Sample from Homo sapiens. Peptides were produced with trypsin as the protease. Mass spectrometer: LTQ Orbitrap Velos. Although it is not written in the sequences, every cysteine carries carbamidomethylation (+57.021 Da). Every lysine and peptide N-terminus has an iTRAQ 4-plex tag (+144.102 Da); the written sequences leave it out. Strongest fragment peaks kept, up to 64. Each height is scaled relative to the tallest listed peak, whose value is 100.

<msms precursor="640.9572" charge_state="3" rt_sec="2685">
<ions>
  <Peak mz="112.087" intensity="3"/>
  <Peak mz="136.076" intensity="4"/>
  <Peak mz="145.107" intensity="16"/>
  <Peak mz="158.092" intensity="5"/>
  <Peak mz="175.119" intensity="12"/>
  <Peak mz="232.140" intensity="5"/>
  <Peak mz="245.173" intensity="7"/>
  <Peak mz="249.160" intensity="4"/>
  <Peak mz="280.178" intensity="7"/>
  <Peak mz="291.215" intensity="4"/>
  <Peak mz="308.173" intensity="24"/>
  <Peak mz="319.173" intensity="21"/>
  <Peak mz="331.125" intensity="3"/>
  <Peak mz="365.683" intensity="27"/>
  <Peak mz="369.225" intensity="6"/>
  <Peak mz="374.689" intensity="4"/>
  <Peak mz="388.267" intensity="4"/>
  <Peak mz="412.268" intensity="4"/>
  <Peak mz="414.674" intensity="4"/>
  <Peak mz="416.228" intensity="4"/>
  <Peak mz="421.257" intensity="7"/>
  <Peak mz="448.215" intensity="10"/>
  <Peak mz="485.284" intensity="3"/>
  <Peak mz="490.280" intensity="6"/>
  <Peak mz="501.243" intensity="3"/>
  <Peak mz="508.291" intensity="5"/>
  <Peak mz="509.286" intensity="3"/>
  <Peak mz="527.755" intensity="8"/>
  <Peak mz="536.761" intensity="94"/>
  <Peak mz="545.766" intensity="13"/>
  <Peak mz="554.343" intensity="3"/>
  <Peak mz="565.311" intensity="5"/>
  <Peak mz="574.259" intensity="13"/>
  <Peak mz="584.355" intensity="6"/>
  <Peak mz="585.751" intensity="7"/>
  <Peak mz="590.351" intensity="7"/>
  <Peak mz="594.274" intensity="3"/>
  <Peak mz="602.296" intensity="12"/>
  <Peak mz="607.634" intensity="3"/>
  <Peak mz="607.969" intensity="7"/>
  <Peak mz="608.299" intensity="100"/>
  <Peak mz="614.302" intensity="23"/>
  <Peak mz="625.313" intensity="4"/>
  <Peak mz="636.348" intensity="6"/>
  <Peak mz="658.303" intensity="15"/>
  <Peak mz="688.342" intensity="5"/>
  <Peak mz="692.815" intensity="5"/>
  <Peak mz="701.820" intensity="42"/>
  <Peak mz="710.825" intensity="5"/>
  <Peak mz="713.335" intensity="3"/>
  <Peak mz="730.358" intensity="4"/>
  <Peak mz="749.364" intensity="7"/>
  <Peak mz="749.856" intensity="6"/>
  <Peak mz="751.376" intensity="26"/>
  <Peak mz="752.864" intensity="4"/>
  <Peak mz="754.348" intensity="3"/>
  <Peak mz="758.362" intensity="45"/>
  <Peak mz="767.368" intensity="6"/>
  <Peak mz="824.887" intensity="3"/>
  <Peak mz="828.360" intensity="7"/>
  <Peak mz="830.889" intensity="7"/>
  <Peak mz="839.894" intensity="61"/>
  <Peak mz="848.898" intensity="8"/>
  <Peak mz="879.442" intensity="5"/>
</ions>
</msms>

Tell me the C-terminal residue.
R, arginine.

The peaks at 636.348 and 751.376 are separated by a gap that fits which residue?
Observed difference: 115.028. Matching residue: aspartate (D). Residue mass: 115.027.

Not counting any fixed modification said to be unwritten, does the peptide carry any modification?
Yes. Modification list: phosphorylation on S13.

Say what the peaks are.
mz,ion
175.119,y1 +R
232.140,y2 +G
319.173,y3 +S
448.215,y4 +E
414.674,y7 2+ +RGS(ph)
585.751,y11 2+
308.173,b1 +Y
421.257,b2 +L
508.291,b3 +S
565.311,b4 +G
636.348,b5 +A
751.376,b6 +D
879.442,b8 +AG
625.313,b11 2+ +VDR
158.092,y1-NH3
574.259,y6-H3PO4
730.358,y7-H3PO4
365.683,y7-H3PO4 2+
501.243,y10-H3PO4 2+
536.761,y11-H3PO4 2+
594.274,y12-H3PO4 2+
658.303,y14-H3PO4 2+
701.820,y15-H3PO4 2+
758.362,y16-H3PO4 2+
490.280,b3-H2O
688.342,b13-H3PO4 2+
752.864,b14-H3PO4 2+
824.887,b16-H3PO4 2+
280.178,a1
608.299,precursor-H3PO4 3+
331.125,internal SGAD
112.087,R-NH3 immonium
136.076,Y immonium
145.107,cleaved tag
509.286,b3 isotope

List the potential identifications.
YLSGADAGVDRGS(ph)ESGR
Confidence in the match: very high

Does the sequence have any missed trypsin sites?
1 in total, after R11.

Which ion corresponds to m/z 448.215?
For m/z 448.215, the assignment is y4: the last 4 residues (ESGR), charge 1+.